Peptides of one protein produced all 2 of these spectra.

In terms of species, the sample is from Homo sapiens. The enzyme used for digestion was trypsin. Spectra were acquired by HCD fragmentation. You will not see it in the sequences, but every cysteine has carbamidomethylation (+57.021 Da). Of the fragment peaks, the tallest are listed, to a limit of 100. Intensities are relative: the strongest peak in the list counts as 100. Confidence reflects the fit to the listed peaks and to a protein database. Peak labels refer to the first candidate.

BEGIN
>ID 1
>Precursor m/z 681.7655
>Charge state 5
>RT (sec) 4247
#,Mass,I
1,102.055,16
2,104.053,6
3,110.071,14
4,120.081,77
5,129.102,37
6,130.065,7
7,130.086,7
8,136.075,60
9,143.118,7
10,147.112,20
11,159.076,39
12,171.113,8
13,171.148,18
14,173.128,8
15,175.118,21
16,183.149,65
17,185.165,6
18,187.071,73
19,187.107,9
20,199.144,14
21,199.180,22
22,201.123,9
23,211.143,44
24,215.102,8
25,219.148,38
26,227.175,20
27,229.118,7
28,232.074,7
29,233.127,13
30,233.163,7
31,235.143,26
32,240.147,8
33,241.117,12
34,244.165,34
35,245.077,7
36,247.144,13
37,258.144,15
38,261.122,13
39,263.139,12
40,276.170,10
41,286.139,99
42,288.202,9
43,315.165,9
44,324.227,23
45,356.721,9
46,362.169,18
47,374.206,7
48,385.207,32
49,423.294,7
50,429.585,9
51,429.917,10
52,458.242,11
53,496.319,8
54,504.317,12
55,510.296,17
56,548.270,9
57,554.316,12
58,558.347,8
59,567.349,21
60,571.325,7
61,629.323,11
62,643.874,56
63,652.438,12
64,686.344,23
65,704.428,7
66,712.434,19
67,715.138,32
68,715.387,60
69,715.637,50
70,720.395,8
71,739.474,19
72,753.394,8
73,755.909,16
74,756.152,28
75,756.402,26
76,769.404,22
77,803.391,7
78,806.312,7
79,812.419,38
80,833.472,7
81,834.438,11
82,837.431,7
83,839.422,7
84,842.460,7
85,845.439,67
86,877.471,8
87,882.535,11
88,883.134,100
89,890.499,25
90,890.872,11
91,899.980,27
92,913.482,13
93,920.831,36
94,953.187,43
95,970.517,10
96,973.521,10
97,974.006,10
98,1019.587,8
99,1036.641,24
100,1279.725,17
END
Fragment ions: 175.118 y1 +R, 554.316 y4 +HNK, 1019.587 y8, 510.296 y8^2, 643.874 y11^2 +PGI, 429.585 y11^3, 837.431 y14^2 +EEE, 769.404 y19^3, 812.419 y20^3 +E, 845.439 y21^3 +V, 883.134 y22^3 +L, 920.831 y23^3 +I, 953.187 y24^3 +P, 187.071 b2 +DA, 286.139 b3 +V, 385.207 b4 +V, 548.270 b5 +Y, 159.076 a2, 258.144 a3, 143.118 int AV-28, 171.113 int AV, 171.148 int VV-28, 173.128 int SL-28, 183.149 int PI-28, 199.144 int VV, 199.180 int IL-28, 201.123 int SL, 211.143 int PI, 227.175 int IL, 229.118 int VE, 233.127 int YP-28, 235.143 int VY-28, 261.122 int YP, 263.139 int VY, 324.227 int PIL, 374.206 int YPI, 423.294 int PILV, 102.055 imm(E), 110.071 imm(H), 120.081 imm(F), 136.075 imm(Y), 429.917 y11^3 iso1
Match: DAVVYPILVEFTREVEEEPGIHSLKHNKR, 99%

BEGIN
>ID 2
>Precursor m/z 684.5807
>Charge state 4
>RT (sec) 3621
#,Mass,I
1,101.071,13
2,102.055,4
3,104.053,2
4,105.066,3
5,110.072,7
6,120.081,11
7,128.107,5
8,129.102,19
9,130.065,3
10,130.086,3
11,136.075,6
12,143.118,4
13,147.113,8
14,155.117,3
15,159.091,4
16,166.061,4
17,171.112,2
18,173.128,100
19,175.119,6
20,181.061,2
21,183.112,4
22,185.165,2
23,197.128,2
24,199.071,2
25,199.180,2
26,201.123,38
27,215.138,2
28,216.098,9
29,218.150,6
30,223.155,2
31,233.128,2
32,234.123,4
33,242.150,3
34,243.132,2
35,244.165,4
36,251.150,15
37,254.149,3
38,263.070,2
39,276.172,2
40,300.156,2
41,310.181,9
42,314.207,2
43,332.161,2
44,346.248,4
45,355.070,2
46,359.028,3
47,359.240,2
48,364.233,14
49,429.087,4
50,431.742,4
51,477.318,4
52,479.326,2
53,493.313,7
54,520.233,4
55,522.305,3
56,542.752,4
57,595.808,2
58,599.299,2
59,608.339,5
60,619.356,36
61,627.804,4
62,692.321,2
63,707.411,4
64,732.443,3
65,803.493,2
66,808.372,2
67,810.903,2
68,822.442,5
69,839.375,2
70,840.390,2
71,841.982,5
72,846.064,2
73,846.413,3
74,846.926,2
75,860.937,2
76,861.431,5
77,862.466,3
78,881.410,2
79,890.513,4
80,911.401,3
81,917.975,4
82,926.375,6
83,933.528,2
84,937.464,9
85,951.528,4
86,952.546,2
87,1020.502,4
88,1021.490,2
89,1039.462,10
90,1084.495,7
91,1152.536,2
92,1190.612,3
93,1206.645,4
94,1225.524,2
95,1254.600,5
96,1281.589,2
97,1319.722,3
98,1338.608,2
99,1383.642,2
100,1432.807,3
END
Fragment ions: 147.113 y1 +K, 218.150 y2 +A, 346.248 y3 +K, 493.313 y4 +F, 608.339 y5 +D, 707.411 y6 +V, 822.442 y7 +D, 937.464 y8 +D, 1084.495 y9 +M(+15.99), 542.752 y9^2, 599.299 y10^2 +L, 1254.600 y11 +G, 627.804 y11^2, 1383.642 y12 +E, 692.321 y12^2, 201.123 b2 +TV, 314.207 b3 +L, 129.102 y1-18, 130.086 y1-17, 1020.502 y9-64, 595.808 y11-64^2, 183.112 b2-18, 173.128 a2, 143.118 int GL-28, 171.112 int GL, 215.138 int IE-28, 242.150 int QI, 243.132 int IE, 263.070 int M(+15.99)D, 276.172 int FK, 300.156 int IEG, 101.071 imm(Q), 102.055 imm(E), 104.053 imm(M), 110.072 imm(H), 120.081 imm(F)
Match: TVLSANADHMAQIEGLM(+15.99)DDVDFKAK, 99%

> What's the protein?
Hypoxia up-regulated protein 1 (HYOU1, Q9Y4L1).

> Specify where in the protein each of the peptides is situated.
TVLSANADHMAQIEGLMDDVDFKAK (318-342), DAVVYPILVEFTREVEEEPGIHSLKHNKR (439-467).

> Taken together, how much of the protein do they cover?
5% of the sequence (54 out of 999 residues).